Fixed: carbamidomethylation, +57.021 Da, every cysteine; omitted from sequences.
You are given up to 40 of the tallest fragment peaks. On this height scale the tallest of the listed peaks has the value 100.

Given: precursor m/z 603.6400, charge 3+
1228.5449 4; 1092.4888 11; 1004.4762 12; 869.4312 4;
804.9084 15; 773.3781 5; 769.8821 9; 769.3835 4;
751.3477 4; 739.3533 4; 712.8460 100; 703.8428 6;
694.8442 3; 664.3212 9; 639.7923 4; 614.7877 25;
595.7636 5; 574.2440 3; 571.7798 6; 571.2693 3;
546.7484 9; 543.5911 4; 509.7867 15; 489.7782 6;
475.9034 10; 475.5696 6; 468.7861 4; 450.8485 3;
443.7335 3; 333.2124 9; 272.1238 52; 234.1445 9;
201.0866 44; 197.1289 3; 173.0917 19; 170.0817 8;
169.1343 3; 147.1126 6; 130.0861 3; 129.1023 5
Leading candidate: AEALPVSHGAHFSGDVSK - 90%
Modifications: none; Chemical formula: C79H121N23O26; Calculated mass: 1807.8853 Da; Mass error: +7.1 ppm; From protein: Exportin-T (XPOT, O43592); Residues: 457-474; Protein's organism: Homo sapiens; Neutral mass: 1807.898 Da
Fragment ions:
- y1, 147.1126
- y2, 234.1445
- y3, 333.2124
- y7, 739.3533
- y10, 1004.4762
- y11^2+, 571.2693
- y12^2+, 614.7877
- y13^2+, 664.3212
- y14^2+, 712.8460
- y15^2+, 769.3835
- y16^2+, 804.9084
- y17^2+, 869.4312
- b2, 201.0866
- b3, 272.1238
- y1-18, 129.1023
- y1-17, 130.0861
- y14-18^2+, 703.8428
- a2, 173.0917
- internal-PV-28, 169.1343
- internal-PV, 197.1289

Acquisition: The sample originates from Homo sapiens. Fragment ions were generated by HCD.